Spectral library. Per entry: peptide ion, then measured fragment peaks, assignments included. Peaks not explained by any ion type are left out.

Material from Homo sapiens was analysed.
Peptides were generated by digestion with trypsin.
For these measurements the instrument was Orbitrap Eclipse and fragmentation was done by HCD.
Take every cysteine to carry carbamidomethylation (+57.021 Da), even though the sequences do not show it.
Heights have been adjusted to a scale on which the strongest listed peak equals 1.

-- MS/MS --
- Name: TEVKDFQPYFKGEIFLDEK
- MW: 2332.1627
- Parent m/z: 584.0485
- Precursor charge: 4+
120.081 ... 0.908 "immonium F"
129.102 ... 1.000 "y1-H2O"
130.086 ... 0.109 "y1-NH3"
136.075 ... 0.112 "immonium Y"
147.113 ... 0.232 "y1"
203.103 ... 0.293 "a2"
213.088 ... 0.149 "b2-H2O"
231.097 ... 0.245 "b2"
233.129 ... 0.155 "internal PY-CO"
258.145 ... 0.176 "y2-H2O"
261.124 ... 0.122 "internal PY"
276.154 ... 0.153 "y2"
391.184 ... 0.099 "y3"
504.266 ... 0.089 "y4"
573.286 ... 0.072 "b5"
651.336 ... 0.083 "y5"
743.386 ... 0.186 "y12²⁺"
950.491 ... 0.297 "y8"
1225.641 ... 0.103 "y10"
Probability: 0.99

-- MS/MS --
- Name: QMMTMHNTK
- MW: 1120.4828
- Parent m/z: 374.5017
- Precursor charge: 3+
129.102 ... 1.000 "y1-H2O"
130.086 ... 0.617 "y1-NH3"
147.113 ... 0.465 "y1"
362.203 ... 0.655 "y3"
366.179 ... 0.582 "y6²⁺"
431.701 ... 0.297 "y7²⁺"
499.264 ... 0.818 "y4"
630.300 ... 0.507 "y5"
731.353 ... 0.345 "y6"
Probability: 0.99

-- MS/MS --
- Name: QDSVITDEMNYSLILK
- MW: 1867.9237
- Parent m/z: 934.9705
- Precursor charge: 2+
129.103 ... 0.125 "y1-H2O"
130.086 ... 0.121 "y1-NH3"
147.113 ... 0.228 "y1"
215.139 ... 0.127 "internal IT"
226.082 ... 0.147 "b2-H2O"
227.066 ... 0.260 "b2-NH3"
244.093 ... 0.607 "b2"
260.197 ... 0.262 "y2"
302.135 ... 0.118 "internal DSV"
313.115 ... 0.587 "b3-H2O"
314.102 ... 0.129 "b3-NH3"
331.125 ... 0.572 "b3"
373.281 ... 0.216 "y3"
402.200 ... 0.132 "a4"
412.183 ... 0.604 "b4-H2O"
413.171 ... 0.453 "b4-NH3"
430.192 ... 0.380 "b4"
573.396 ... 0.271 "y5"
736.462 ... 0.129 "y6"
850.505 ... 0.115 "y7"
926.465 ... 0.159 "precursor-NH3²⁺"
981.548 ... 0.185 "y8"
1110.580 ... 0.233 "y9"
1225.616 ... 0.320 "y10"
1326.663 ... 1.000 "y11"
1439.745 ... 0.473 "y12"
1440.749 ... 0.522 "y12 13C"
1625.835 ... 0.116 "y14"
Probability: 0.99